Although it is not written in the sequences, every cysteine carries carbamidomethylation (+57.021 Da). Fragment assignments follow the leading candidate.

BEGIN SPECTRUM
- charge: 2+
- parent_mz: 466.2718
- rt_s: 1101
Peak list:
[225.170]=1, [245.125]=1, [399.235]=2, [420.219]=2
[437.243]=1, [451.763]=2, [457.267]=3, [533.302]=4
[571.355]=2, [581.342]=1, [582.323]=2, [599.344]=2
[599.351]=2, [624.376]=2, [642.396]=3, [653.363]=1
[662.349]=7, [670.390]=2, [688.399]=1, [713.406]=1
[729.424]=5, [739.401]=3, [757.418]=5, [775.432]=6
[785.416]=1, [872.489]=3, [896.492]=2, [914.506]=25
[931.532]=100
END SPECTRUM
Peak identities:
420.219,y4
533.302,y5
662.349,y6
775.432,y7
399.235,b3
599.351,b5
670.390,b6
757.418,b7
245.125,y2-17
581.342,b5-18
582.323,b5-17
653.363,b6-17
739.401,b7-18
571.355,a5
642.396,a6
729.424,a7
457.267,prec-18^2
931.532,prec
Possible identities: {"RLEISASR": 0.99}
Chemical formula: C38H70N14O13; Calculated mass: 930.5247 Da; Error: +4.7 ppm; Matched intensity: 79%; Backbone bonds with an ion: 7 of 7; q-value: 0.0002; Source protein: Sulfate/thiosulfate import ATP-binding protein CysA (cysA, Q9A7X1); Neutral mass: 930.529 Da; Residues the ladder does not order: none

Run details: The sample analysed here came from Caulobacter vibrioides NA1000. The sample: strain: NA1000; material: whole cells. Cleaved with trypsin. MS/MS acquired on timsTOF Pro.